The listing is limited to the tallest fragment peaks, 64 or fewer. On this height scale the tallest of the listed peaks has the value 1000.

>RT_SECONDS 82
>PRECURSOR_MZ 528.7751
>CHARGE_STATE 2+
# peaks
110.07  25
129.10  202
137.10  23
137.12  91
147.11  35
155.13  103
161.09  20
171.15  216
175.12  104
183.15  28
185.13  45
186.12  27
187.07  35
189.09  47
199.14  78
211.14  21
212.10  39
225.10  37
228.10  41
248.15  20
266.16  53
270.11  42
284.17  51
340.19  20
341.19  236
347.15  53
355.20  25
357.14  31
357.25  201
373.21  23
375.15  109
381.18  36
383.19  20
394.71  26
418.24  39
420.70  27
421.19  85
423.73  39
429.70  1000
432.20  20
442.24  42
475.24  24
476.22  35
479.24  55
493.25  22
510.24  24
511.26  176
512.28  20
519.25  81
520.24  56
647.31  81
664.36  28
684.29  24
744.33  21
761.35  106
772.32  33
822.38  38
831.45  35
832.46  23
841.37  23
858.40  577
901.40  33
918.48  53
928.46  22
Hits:
#1 VVPNNDKDR, 0.99
Modified residues: none
Elemental formula: C43H73N15O16
Theoretical neutral mass: 1055.5360 Da
Precursor mass error: -0.3 ppm
Matched intensity: 50%
Protein: Filamin-C (FLNC, Q14315)
Residues: 326-334
Taxon: Homo sapiens
Observed mass: 1055.536 Da
Order taken from the database: N5-D6, K7-D8
Peak assignments: {"429.70": "y7++", "858.40": "y7", "171.15": "a2", "761.35": "y6", "175.12": "y1", "421.19": "y7-NH3++", "647.31": "y5", "199.14": "b2", "479.24": "y8++", "418.24": "y3", "212.10": "internal PN", "381.18": "y6++", "420.70": "y7-H2O++", "684.29": "internal PNNDKD", "841.37": "y7-NH3", "744.33": "y6-NH3"}

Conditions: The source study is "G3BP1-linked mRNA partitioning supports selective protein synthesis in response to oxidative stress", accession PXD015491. In terms of species, the sample is from Homo sapiens. Protease used: trypsin. The instrument in this experiment was Orbitrap Fusion Lumos; ions were fragmented by HCD.